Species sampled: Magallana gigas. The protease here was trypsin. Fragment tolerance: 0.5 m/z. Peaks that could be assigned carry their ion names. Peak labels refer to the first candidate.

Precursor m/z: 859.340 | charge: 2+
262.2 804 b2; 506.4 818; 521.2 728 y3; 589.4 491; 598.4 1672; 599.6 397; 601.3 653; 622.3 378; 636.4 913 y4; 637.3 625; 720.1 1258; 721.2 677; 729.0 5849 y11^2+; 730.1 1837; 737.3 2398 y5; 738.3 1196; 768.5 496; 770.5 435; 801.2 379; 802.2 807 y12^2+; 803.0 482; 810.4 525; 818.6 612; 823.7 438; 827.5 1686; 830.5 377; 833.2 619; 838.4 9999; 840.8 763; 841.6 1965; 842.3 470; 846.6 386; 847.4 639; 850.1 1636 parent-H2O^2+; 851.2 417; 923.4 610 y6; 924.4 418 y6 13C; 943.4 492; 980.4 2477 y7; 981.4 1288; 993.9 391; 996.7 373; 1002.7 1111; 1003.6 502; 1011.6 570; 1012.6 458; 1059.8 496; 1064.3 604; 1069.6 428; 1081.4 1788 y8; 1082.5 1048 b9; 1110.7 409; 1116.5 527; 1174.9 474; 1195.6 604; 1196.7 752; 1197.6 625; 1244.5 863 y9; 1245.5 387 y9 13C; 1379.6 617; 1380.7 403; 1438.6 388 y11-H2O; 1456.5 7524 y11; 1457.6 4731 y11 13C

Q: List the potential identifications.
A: NM[+15.9949]PDYTGWTDC[+57.0215]WR - 99%

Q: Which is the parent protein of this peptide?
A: Mitochondrial carrier-like protein 2 (CGI_10005407, K1RP69), residues 253 to 265; it is shared, with other genes numbering 2.

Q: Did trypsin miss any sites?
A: It has none.